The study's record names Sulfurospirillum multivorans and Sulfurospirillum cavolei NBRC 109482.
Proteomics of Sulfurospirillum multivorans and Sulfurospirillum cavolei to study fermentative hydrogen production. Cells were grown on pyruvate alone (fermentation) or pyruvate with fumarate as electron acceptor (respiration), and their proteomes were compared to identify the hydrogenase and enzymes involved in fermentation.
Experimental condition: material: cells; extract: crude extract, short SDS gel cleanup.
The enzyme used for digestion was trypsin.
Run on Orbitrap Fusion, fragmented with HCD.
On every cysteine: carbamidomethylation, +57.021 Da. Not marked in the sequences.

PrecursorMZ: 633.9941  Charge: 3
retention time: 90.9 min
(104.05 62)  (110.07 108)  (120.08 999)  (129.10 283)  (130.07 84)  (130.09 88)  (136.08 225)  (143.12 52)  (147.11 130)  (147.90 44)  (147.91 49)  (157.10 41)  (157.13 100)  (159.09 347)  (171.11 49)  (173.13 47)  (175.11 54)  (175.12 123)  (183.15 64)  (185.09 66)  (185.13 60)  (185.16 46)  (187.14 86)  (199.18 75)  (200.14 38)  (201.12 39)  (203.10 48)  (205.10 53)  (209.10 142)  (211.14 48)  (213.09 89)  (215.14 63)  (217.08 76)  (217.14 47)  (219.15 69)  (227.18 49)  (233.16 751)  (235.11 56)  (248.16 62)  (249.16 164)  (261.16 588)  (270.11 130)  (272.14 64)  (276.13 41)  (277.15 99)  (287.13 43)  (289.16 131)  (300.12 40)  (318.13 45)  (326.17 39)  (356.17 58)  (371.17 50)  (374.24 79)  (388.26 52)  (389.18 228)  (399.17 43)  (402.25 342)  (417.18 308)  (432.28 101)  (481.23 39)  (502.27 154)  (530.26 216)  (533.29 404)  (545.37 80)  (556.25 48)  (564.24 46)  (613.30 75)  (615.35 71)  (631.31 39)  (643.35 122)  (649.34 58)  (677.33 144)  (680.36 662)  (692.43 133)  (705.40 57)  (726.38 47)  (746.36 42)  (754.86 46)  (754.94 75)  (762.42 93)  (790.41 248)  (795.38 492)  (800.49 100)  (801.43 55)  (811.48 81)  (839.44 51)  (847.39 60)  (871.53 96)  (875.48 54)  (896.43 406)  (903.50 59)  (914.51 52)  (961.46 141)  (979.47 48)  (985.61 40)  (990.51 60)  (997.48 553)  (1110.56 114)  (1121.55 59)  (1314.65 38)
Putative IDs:
  FILPDGFITTDFMLNR	0.99
Formula: C89H134N20O24S; Calculated mass: 1898.9601 Da; Explained intensity: 62%; Cleavages seen: 13 of 15; Organism: Sulfurospirillum multivorans; Precursor neutral mass: 1898.960 Da; Stretches of unproven order: F1-I2, P4-D5
What each peak is:
Imm-M: 104.05
Imm-F: 120.08
int. TT-CO: 175.11
y(1): 175.12
int. LP-CO: 183.15
int. PD-CO: 185.09
int. IT-CO: 187.14
int. IL-CO: 199.18
int. TT: 203.10
int. GF: 205.10
int. LP: 211.14
int. PD: 213.09
int. IT: 215.14
int. TD: 217.08
int. IL: 227.18
a(2): 233.16
b(2): 261.16
int. PDG: 270.11
y(2)-NH3: 272.14
y(2): 289.16
int. TTD-H2O: 300.12
int. TTD: 318.13
int. LPD: 326.17
b(3): 374.24
y(3): 402.25
int. PDGF: 417.18
int. PDGFI: 530.26
y(4): 533.29
a(6): 615.35
int. PDGFIT: 631.31
b(6): 643.35
y(5): 680.36
y(13)-H2O^2: 754.86
a(7): 762.42
b(7): 790.41
y(6): 795.38
y(7): 896.43
b(8): 903.50
y(8)-H2O: 979.47
y(8): 997.48
y(9): 1110.56
y(11): 1314.65